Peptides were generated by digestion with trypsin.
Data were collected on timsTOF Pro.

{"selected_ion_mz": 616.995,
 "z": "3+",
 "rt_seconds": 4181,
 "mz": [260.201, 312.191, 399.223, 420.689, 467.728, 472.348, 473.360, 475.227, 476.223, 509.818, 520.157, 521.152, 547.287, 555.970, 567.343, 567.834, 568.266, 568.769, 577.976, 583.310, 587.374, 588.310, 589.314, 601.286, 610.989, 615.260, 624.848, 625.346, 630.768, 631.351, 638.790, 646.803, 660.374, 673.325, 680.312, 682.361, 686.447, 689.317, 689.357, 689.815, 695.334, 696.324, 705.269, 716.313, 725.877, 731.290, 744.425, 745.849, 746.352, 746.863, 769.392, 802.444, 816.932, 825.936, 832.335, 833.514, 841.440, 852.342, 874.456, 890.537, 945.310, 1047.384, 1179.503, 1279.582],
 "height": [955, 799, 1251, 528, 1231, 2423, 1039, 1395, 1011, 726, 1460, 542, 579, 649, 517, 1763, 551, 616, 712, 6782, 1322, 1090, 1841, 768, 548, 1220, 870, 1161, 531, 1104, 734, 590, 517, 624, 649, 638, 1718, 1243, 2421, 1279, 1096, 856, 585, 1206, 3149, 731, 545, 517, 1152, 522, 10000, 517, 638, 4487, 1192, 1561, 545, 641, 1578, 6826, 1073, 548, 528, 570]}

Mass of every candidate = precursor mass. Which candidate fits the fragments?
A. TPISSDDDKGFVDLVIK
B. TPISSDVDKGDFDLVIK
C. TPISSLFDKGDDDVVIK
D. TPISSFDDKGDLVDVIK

Answer: A

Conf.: secure
Matched peaks:
m/z 260.201: y2
m/z 312.191: b3
m/z 399.223: b4
m/z 472.348: y4
m/z 509.818: y9²⁺
m/z 567.343: y10²⁺
m/z 583.310: y16³⁺
m/z 587.374: y5
m/z 601.286: b6
m/z 610.989: precursor-H2O³⁺
m/z 615.260: int PISSDD
m/z 624.848: y11²⁺
m/z 625.346: y11²⁺ M+1
m/z 680.312: b13-H2O²⁺
m/z 682.361: y12²⁺
m/z 686.447: y6
m/z 689.317: b13²⁺
m/z 689.815: b13²⁺ M+1
m/z 716.313: b7
m/z 725.877: y13²⁺
m/z 745.849: b14²⁺
m/z 769.392: y14²⁺
m/z 816.932: y15-H2O²⁺
m/z 825.936: y15²⁺
m/z 833.514: y7
m/z 874.456: y16²⁺
m/z 890.537: y8